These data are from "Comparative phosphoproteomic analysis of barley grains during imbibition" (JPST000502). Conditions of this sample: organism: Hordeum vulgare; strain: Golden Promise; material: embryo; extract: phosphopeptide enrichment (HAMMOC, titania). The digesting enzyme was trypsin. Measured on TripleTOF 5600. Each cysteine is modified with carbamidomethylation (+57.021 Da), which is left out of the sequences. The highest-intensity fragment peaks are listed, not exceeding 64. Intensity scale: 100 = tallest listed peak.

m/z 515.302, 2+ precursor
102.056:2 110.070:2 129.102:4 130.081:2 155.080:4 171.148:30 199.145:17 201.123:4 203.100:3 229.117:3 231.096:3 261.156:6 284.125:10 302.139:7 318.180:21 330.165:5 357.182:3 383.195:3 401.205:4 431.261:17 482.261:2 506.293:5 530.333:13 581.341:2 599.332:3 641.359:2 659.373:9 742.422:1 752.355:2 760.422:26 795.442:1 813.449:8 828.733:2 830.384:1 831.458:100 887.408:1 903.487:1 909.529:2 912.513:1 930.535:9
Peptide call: VVATEVLGGGK
Probability: 0.99
Mods: none | Formula: C45H80N12O15 | Calculated monoisotopic mass: 1028.5866 Da | Explained intensity: 86% | Bonds covered: 8 of 10 | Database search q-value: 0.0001 | Neutral mass: 1028.589 Da | Order not fixed by the main ion series: G9-K11
Interpreted peaks:
| m/z | ion |
|---|---|
| 261.156 | y(3) +GGK |
| 318.180 | y(4) +G |
| 431.261 | y(5) +L |
| 530.333 | y(6) +V |
| 659.373 | y(7) +E |
| 760.422 | y(8) +T |
| 831.458 | y(9) +A |
| 930.535 | y(10) +V |
| 199.145 | b(2) +VV |
| 129.102 | y(1)-H2O |
| 641.359 | y(7)-H2O |
| 813.449 | y(9)-H2O |
| 912.513 | y(10)-H2O |
| 482.261 | b(5)-H2O |
| 171.148 | a(2) |
| 506.293 | precursor-H2O(2+) |
| 201.123 | internal-EV-CO |
| 229.117 | internal-EV |
| 231.096 | internal-TE |
| 330.165 | internal-TEV |
| 401.205 | internal-VATE |
| 102.056 | Imm-E |